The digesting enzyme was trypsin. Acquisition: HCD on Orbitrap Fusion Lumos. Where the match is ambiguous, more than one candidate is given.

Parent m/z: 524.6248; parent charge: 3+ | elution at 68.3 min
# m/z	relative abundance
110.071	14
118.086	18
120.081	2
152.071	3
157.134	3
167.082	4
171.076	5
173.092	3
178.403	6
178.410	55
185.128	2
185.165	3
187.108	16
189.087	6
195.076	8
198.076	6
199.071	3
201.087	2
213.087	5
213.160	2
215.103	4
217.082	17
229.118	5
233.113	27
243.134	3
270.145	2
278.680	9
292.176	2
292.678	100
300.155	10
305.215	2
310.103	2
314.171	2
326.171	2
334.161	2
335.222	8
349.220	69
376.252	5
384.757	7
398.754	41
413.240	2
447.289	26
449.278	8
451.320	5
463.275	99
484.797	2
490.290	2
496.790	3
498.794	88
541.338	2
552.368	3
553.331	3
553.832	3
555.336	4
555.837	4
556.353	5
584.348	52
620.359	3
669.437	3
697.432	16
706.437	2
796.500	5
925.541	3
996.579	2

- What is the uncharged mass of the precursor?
  In daltons, 1570.853, from (m/z − 1.00728) × 3.

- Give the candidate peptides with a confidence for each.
  (tmtpro)-AAHIVEALETDV
Match confidence: very strong
Alternatives: none

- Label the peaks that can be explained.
  292.68 b3^2 | 463.28 b6^2 | 498.79 b7^2 | 349.22 b4^2 | 584.35 b3 | 398.75 b5^2 | 233.11 y2 | 447.29 b2 | 118.09 y1 | 217.08 TD internal | 697.43 b4 | 110.07 H immonium | 300.16 VEA internal | 189.09 TD-28 internal | 556.35 a3 | 229.12 VE internal | 376.25 b1 | 796.50 b5 | 215.10 y2-18 | 555.84 b8^2 isotope | 555.34 b8^2 | 669.44 a4 | 199.07 TD-18 internal | 243.13 LE internal | 173.09 EA-28 internal | 925.54 b6 | 157.13 AL-28 internal | 185.17 IV-28 internal | 334.16 y3 | 413.24 IVEA internal | 996.58 b7 | 314.17 EAL internal | 305.22 cleaved tag | 185.13 AL internal | 213.16 IV internal | 201.09 EA internal